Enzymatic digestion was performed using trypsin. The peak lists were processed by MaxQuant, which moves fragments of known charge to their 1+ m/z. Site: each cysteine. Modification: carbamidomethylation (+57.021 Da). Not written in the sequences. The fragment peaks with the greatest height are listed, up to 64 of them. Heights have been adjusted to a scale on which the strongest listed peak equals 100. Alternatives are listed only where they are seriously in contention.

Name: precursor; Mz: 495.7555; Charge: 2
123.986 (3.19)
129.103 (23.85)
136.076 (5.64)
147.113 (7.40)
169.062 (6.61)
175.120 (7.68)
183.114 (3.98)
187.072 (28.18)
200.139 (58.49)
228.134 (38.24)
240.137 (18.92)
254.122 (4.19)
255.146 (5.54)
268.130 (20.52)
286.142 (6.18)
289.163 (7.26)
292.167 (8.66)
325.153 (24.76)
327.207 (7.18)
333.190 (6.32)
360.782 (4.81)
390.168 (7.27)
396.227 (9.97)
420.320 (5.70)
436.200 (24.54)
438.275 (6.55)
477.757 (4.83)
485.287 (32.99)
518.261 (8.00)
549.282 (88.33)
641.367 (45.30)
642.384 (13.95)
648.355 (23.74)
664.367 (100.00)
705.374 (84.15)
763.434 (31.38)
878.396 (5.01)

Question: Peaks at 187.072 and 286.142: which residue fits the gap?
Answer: The peaks are 99.070 apart, matching valine (V) with residue mass 99.068.

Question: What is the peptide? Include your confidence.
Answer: EGVGVIM(ox)NR
Estimated confidence: 0.99

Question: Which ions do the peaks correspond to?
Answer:
y4 549.282
y6 705.374
y4-CH4SO 485.287
b2 187.072
b4-H2O 325.153
y3 436.200
y5 648.355
b3-H2O 268.130
y1 175.120
y2 289.163
b2-H2O 169.062
b3 286.142

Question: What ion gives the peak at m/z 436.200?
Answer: m/z 436.200 is due to y3, that is, the last 3 residues (MNR), charge 1+.